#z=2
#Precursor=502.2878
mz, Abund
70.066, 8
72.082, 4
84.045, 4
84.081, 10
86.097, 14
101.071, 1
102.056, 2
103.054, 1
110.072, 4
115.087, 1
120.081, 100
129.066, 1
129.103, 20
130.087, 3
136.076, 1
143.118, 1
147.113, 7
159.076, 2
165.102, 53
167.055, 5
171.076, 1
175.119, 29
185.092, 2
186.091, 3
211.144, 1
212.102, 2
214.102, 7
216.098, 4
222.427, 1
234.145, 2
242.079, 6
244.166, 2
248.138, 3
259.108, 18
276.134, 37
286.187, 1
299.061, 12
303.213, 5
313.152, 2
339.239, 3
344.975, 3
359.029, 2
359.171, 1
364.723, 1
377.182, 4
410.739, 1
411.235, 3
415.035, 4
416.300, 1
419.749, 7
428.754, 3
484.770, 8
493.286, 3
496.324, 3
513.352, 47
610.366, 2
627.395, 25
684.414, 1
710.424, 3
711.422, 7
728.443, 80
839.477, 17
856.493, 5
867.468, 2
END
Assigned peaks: 175.12 y1 +R, 303.21 y2 +K, 416.30 y3 +I, 513.35 y4 +P, 627.40 y5 +N, 728.44 y6 +T, 364.72 y6++, 856.49 y7 +Q, 428.75 y7++, 276.13 b2 +FQ, 377.18 b3 +T, 286.19 y2-NH3, 496.32 y4-NH3, 610.37 y5-NH3, 710.42 y6-H2O, 711.42 y6-NH3, 839.48 y7-NH3, 419.75 y7-H2O++, 259.11 b2-NH3, 359.17 b3-H2O, 248.14 a2, 493.29 precursor-H2O++, 211.14 PI internal, 212.10 NP internal, 216.10 TN internal, 313.15 TNP internal, 339.24 PIK internal, 70.07 imm(P), 84.05 imm(Q-NH3), 84.08 imm(K-NH3), 86.10 imm(L/I), 101.07 imm(Q), 120.08 imm(F)
Best candidate: FQTNPIKR
P(correct): 99%
Modified residues: none
Elemental formula: C45H74N14O12
Calculated mass: 1002.5611 Da
Matched intensity: 73%
Measured neutral mass: 1002.561 Da
Stretches of unproven order: none

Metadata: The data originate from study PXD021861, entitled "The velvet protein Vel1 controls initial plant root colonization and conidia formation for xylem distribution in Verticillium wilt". The sample derives from Verticillium dahliae JR2. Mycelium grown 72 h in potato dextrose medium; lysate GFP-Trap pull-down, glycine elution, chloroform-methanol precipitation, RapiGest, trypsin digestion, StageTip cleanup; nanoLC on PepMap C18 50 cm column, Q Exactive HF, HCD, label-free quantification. Recorded for this sample: strain: JR2; material: mycelium; medium: potato dextrose medium; time: 72 h growth; extract: GFP-Trap affinity pull-down. Protease: trypsin. The experiment used Q Exactive HF as its mass spectrometer. The software merged each recognised isotope cluster into one peak at charge 1.